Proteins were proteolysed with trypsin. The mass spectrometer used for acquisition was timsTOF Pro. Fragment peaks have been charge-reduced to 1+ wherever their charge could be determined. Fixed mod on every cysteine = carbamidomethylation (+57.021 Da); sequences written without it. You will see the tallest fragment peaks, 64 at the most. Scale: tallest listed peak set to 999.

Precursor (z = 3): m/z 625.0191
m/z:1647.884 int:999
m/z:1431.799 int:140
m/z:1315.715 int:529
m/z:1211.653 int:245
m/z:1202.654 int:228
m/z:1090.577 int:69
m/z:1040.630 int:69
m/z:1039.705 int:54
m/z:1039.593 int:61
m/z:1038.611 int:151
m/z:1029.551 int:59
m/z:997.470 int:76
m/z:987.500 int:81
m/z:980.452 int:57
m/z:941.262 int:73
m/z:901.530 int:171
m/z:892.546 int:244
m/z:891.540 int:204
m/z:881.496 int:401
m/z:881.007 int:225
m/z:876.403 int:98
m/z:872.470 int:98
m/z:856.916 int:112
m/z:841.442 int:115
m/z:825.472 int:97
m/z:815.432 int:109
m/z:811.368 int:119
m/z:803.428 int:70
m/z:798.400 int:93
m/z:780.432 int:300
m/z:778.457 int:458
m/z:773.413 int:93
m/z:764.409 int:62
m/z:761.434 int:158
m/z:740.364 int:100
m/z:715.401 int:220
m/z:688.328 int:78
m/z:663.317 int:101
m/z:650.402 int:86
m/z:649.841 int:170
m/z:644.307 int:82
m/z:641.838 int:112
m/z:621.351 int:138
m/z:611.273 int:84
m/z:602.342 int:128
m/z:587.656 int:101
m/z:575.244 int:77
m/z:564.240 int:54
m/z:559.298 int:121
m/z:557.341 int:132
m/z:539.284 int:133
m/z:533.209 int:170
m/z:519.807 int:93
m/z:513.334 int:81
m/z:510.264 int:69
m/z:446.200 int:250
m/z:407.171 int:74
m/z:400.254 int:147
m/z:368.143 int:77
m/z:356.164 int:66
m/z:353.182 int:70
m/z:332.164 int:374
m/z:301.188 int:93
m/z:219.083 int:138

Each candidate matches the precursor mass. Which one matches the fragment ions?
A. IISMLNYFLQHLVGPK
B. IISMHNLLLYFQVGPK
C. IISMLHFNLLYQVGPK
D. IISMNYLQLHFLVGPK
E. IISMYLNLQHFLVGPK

(A)

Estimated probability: 99%
Peaks accounted for: 301.19 y3, 332.16 int ISM, 400.25 y4, 513.33 y5, 519.81 y9++, 649.84 y11-NH3++, 650.40 y6, 761.43 y7-NH3, 778.46 y7, 780.43 y13++, 815.43 b14++, 891.54 y8, 1038.61 y9, 1315.72 y11